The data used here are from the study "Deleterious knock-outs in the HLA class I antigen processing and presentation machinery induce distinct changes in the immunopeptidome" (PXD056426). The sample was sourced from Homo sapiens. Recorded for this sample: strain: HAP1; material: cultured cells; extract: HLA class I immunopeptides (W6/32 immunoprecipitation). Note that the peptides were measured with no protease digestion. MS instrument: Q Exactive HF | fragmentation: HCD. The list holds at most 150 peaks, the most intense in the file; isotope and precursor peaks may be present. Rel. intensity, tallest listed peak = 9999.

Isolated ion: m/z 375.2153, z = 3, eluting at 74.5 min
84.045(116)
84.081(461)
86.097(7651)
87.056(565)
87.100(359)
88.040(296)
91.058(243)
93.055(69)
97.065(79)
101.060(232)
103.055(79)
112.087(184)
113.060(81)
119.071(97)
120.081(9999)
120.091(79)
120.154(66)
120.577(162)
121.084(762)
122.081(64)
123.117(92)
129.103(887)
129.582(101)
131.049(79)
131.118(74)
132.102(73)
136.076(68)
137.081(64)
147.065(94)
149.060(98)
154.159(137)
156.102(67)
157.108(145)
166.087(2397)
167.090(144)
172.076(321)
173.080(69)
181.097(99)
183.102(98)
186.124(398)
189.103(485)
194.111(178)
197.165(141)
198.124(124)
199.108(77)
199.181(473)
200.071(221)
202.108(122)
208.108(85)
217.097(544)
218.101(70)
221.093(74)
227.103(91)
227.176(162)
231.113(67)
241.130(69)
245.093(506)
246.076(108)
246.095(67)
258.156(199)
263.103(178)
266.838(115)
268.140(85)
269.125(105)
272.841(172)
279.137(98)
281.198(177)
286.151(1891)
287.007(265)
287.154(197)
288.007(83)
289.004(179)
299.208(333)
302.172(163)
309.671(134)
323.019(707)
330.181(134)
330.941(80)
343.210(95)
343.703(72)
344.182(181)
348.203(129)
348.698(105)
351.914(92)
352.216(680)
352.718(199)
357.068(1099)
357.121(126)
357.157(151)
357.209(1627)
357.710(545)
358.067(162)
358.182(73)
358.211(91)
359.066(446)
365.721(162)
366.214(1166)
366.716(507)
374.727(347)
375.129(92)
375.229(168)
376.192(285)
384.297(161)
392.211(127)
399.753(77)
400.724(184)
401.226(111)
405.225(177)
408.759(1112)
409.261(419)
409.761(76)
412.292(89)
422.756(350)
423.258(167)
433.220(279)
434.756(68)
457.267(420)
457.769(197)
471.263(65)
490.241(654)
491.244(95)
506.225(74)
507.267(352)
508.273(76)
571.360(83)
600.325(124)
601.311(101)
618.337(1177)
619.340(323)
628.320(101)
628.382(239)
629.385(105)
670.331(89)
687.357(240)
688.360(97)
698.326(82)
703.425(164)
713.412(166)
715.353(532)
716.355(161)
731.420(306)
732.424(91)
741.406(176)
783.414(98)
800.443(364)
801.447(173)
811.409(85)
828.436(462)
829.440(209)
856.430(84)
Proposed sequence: REFGKIINF, probability 0.99
PTMs: none | Molecular formula: C53H82N14O13 | Calculated mass: 1122.6186 Da | Bond coverage: 7 of 8 | From protein: Intermembrane lipid transfer protein VPS13A (VPS13A, Q96RL7) | Residues: 3143-3151 | Taxon: Homo sapiens | Measured neutral mass: 1122.624 Da
Fragment annotation: 120.081 imm F | 86.097 imm L/I | 166.087 y1 | 286.151 b2 | 357.209 b6-H2O++ | 618.337 b5 | 366.214 b6++ | 490.241 b4 | 87.056 imm N | 357.710 b6-H2O++ 13C | 366.716 b6++ 13C | 199.181 internal II-CO | 84.081 imm K-NH3 | 186.124 internal GK | 87.100 imm L/I 13C | 422.756 b7++ | 299.208 internal GKI | 619.340 b5 13C | 731.420 b6 | 433.220 b3 | 258.156 a2 | 287.154 b2 13C | 112.087 imm R-NH3 | 263.103 y2-NH3 | 405.225 a3 | 423.258 b7++ 13C | 713.412 b6-H2O | 703.425 a6 | 227.176 internal II | 167.090 y1 13C | 309.671 b5++ | 600.325 b5-H2O | 84.045 imm E-H2O | 269.125 b2-NH3 | 601.311 b5-NH3 | 491.244 b4 13C | 732.424 b6 13C | 358.211 b6-H2O++ 13C2 | 412.292 internal GKII | 208.108 b3-H2O++ | 268.140 b2-H2O | 471.263 b8-NH3++